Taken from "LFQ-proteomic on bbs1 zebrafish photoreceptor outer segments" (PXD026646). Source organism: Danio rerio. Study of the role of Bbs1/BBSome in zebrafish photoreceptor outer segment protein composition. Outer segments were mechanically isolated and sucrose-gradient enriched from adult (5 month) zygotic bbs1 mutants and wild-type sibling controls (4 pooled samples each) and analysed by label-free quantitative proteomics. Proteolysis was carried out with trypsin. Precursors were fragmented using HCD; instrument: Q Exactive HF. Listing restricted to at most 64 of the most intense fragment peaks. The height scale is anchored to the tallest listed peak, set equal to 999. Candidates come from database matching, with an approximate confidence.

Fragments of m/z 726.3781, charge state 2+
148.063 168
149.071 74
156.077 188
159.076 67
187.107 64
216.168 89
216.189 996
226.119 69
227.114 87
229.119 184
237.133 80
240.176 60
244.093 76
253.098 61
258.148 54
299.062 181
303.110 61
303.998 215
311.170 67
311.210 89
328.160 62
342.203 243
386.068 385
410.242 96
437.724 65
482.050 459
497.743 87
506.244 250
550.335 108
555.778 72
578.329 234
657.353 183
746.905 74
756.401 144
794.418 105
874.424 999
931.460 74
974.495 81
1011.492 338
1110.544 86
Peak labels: 874.424 = y8 | 437.724 = y8^2 | 1011.492 = y9 +H | 506.244 = y9^2 | 1110.544 = y10 +V | 555.778 = y10^2 | 229.119 = b2 +DL | 342.203 = b3 +L | 578.329 = b5 +VH | 497.743 = y9-NH3^2 | 550.335 = a5
Peptide candidates:
  DLLVHPVTEEGSR, probability 90%
Modifications: none
Theoretical neutral mass: 1450.7416 Da
Share of listed intensity explained: 38%
Bond coverage: 4 of 12
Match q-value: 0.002
Source protein: Neutral alpha-glucosidase AB (ganabb, F1Q6Z9)
Residues: 743-755
Organism: Danio rerio